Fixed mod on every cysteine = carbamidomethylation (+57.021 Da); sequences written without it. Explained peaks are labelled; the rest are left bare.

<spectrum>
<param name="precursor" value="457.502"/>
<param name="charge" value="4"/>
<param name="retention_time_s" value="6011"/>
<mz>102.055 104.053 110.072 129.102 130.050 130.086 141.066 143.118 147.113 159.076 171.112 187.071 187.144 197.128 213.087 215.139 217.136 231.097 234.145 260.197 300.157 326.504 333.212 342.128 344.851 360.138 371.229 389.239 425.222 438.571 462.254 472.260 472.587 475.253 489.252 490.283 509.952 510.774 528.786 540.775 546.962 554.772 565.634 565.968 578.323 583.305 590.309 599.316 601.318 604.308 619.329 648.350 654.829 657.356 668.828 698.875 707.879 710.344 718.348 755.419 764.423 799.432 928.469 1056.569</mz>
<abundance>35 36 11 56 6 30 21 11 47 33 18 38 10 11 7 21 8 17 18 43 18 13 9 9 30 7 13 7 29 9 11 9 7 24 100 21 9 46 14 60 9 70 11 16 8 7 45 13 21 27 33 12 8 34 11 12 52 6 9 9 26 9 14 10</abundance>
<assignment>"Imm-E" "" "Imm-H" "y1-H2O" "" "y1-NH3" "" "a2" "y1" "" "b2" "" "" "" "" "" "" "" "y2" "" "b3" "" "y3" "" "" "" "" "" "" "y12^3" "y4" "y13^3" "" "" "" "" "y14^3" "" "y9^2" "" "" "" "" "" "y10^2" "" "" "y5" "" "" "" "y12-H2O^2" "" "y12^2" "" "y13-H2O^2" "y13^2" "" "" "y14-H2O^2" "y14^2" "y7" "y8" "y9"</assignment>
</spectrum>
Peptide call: LGELTGTVKESLHEVSK, 0.99
Modifications: none | Calculated mass: 1825.9785 Da | Share of listed intensity explained: 36% | Bonds covered: 13 of 16 | Stretches of unproven order: L1-G2, G6-T7, S11-L12

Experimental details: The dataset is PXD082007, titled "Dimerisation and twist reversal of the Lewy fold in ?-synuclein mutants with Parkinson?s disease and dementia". Source species: Homo sapiens. Conditions of this sample: material: brain; extract: sarkosyl-insoluble fraction; method: label-free LC-MS/MS, Q Exactive Plus. The digestion used trypsin. Fragmentation mode: HCD.